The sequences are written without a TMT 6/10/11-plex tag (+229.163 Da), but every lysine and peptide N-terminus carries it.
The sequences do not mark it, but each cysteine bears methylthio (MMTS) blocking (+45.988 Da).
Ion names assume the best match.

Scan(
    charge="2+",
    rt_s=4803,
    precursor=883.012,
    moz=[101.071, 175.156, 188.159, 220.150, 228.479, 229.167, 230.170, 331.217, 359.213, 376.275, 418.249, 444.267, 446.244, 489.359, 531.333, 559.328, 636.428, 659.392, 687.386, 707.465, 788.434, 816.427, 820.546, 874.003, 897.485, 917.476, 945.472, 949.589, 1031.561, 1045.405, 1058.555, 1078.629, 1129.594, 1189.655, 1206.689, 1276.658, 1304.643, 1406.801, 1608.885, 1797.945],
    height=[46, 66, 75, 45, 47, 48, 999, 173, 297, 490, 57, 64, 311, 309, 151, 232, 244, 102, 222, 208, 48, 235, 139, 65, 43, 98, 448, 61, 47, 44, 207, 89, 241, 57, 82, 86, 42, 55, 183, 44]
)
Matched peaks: [(376.275, "y1 +K"), (489.359, "y2 +L"), (636.428, "y3 +F"), (707.465, "y4 +A"), (820.546, "y5 +I"), (949.589, "y6 +E"), (1078.629, "y7 +E"), (1206.689, "y8 +Q"), (1406.801, "y10 +SL"), (359.213, "b1 +E"), (446.244, "b2 +S"), (559.328, "b3 +L"), (687.386, "b4 +Q"), (816.427, "b5 +E"), (945.472, "b6 +E"), (1058.555, "b7 +I"), (1129.594, "b8 +A"), (1276.658, "b9 +F"), (1189.655, "y8-NH3"), (331.217, "a1"), (418.249, "a2"), (531.333, "a3"), (659.392, "a4"), (788.434, "a5"), (917.476, "a6"), (874.003, "p-H2O++"), (101.071, "imm. Q"), (230.170, "intact tag")]
Proposed peptide: ESLQEEIAFLK - firm
Mods: only the fixed ones; Formula: C75[13C]8H135N15[15N]2O24; Calculated mass: 1764.0075 Da; Matched intensity: 89%; Peptide ends: one end was not made by the enzyme; Order not shown by the fragments: none

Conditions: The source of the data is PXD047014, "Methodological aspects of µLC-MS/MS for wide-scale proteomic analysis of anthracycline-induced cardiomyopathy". The sample comes from Oryctolagus cuniculus. Enzymatic digestion was performed using trypsin. Mass spectrometer Q Exactive, fragmentation HCD.